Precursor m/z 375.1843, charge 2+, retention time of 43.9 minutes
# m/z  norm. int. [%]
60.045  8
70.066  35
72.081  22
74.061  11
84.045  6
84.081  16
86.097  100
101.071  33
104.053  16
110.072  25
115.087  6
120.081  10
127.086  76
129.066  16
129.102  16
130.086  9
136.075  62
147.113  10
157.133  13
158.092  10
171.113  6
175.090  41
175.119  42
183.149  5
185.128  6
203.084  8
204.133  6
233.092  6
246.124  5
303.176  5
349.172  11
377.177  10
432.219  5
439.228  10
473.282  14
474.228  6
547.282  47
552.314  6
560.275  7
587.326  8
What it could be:
- AMGLSDR [80%]
- anything else [20%]
Assigned peaks:
* 60.045 = immonium S
* 86.097 = immonium L/I
* 104.053 = immonium M
* 158.092 = y1-NH3
* 175.090 = a2
* 175.119 = y1
* 203.084 = b2
* 377.177 = y3
* 547.282 = y5

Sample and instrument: The sample was obtained from Glycine max. Sample conditions: material: leaf; setting: growth chamber, vermiculite; time: 28 days after planting. Protease used: trypsin. Source instrument: Q Exactive HF.